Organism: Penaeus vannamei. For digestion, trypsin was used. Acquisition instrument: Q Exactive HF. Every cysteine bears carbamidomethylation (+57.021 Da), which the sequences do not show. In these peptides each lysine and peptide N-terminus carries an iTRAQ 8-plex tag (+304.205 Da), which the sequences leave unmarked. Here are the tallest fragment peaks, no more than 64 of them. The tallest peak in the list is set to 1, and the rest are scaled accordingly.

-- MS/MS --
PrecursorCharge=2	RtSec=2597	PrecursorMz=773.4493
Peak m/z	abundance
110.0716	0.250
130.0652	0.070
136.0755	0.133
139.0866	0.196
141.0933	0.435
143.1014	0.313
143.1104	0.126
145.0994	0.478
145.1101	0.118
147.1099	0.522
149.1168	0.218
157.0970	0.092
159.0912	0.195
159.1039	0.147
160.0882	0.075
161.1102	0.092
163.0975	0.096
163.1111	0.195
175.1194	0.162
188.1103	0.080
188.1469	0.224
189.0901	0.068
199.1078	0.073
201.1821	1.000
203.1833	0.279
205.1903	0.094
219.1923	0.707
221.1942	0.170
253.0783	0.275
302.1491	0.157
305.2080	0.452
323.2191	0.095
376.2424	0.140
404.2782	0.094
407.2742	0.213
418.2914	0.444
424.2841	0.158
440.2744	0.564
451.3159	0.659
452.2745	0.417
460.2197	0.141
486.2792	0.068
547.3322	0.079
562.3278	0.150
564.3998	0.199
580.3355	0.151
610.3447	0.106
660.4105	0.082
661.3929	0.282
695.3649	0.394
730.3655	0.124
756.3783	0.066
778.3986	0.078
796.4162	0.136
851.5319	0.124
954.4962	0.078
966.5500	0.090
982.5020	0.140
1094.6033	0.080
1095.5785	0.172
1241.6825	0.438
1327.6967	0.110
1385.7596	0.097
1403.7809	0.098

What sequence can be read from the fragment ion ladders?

The 2+ precursor at m/z 773.4493 corresponds to a neutral mass of 1544.884 Da.

y-ion ladder, read starting at the C-terminus, from H2O plus a proton (19.018):
y1 451.3159: +432.2981 = K(+304.21)
y2 564.3998: +113.0839 = L/I
y4 851.5319: +287.1321 = possibly M + R, or T + W
y5 966.5500: +115.0181 = D
y6 1094.6033: +128.0533 = Q
Remaining mass between the last y ion and MH+: 451.29 = F with the terminal +304.21

b series | from N-terminus | start H+ (1.007):
b1 452.2745: +451.2672 = F with the terminal +304.21
b2 580.3355: +128.0610 = Q
b3 695.3649: +115.0294 = D
b4 796.4162: +101.0513 = T
b5 982.5020: +186.0858 = W
b6 1095.5785: +113.0765 = L/I
From the last b ion up to MH+ less water: 432.30 = K(+304.21)

The matched sequence, FQDTWLK, has a theoretical mass of 1544.881 Da. The steps do not tell L from I, so the letters chosen there are not shown by the ladders.

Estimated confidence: 99%
Peaks accounted for:
W immonium: 159.0912
a1: 424.2841
y1: 451.3159
b1: 452.2745
b2-H2O: 562.3278
y2: 564.3998
b2: 580.3355
b3: 695.3649
b4-H2O: 778.3986
b4: 796.4162
y4: 851.5319
a5: 954.4962
y5: 966.5500
b5: 982.5020
y6: 1094.6033
b6: 1095.5785